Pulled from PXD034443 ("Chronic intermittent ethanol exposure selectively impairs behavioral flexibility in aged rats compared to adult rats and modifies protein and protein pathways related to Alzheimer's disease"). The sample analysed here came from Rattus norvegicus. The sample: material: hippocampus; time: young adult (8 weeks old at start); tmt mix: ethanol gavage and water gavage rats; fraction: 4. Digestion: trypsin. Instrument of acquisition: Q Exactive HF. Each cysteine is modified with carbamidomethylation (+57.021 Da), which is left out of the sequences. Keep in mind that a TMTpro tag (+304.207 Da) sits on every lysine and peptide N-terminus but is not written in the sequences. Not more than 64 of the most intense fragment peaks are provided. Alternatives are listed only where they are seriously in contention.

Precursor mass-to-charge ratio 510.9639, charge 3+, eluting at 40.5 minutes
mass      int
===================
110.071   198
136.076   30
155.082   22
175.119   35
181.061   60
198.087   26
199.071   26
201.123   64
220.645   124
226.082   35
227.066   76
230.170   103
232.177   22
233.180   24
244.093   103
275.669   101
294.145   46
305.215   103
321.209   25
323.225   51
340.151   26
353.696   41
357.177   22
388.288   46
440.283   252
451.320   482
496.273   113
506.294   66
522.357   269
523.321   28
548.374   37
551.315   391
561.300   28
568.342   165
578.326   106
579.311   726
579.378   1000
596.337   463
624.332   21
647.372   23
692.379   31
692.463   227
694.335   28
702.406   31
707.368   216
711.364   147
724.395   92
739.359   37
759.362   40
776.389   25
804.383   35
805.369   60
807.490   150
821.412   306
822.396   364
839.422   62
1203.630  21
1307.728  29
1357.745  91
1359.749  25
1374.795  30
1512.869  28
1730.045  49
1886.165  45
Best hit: QYQDLGAK
P(correct): 99%
Modified residues: only the fixed ones; Monoisotopic mass: 1529.8699 Da; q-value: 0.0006; Measured neutral mass: 1529.870 Da
Peak annotations: 451.320 = y1, 522.357 = y2, 579.378 = y3, 692.463 = y4, 807.490 = y5, 596.337 = b2, 724.395 = b3, 839.422 = b4, 578.326 = b2-H2O, 579.311 = b2-NH3, 707.368 = b3-NH3, 821.412 = b4-H2O, 822.396 = b4-NH3, 568.342 = a2, 244.093 = int. QD, 357.177 = int. QDL, 136.076 = immonium Y, 305.215 = cleaved tag